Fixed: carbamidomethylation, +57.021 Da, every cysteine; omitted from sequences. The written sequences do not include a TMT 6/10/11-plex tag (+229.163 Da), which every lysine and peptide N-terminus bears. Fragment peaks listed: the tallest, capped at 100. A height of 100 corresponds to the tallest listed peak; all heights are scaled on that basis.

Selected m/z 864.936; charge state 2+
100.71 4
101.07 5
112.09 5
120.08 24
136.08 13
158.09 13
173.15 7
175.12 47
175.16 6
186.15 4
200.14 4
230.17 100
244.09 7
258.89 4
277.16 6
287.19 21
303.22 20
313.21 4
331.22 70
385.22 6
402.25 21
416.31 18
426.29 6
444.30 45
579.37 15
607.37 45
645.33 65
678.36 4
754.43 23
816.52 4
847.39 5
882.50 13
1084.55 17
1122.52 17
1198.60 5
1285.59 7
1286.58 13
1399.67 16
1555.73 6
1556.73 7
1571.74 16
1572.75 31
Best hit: TLYFQSDNENLR
Probability correct: 99%
Other contenders: none found
PTMs: only the fixed ones
Molecular formula: C73[13C]4H118N19[15N]O25
Explained intensity: 80%
Backbone bonds with an ion: 9 of 11
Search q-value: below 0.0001
Protein: Uncharacterized protein si:ch211-14a17.10 isoform X1 (si:ch211-14a17.10, A0AC58HQF3)
Residues: 361-372
Neutral mass: 1727.857 Da
Peaks accounted for:
Q immonium	101.07
R-NH3 immonium	112.09
F immonium	120.08
Y immonium	136.08
y1-NH3	158.09
y1	175.12
cleaved tag	230.17
internal NE	244.09
internal LY	277.16
a1	303.22
b1	331.22
y3-NH3	385.22
y3	402.25
a2	416.31
b2-H2O	426.29
b2	444.30
a3	579.37
b3	607.37
y5	645.33
b4	754.43
y7	847.39
b5	882.50
b7	1084.55
y9	1122.52
b8	1198.60
y10	1285.59

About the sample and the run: Organism: Danio rerio. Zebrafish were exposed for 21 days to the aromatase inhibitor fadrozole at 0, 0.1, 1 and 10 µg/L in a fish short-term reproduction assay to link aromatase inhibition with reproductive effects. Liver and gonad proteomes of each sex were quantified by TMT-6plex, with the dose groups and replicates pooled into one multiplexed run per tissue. Sample conditions: material: testis; time: 21 days exposure. Enzyme: trypsin. MS used: Q Exactive.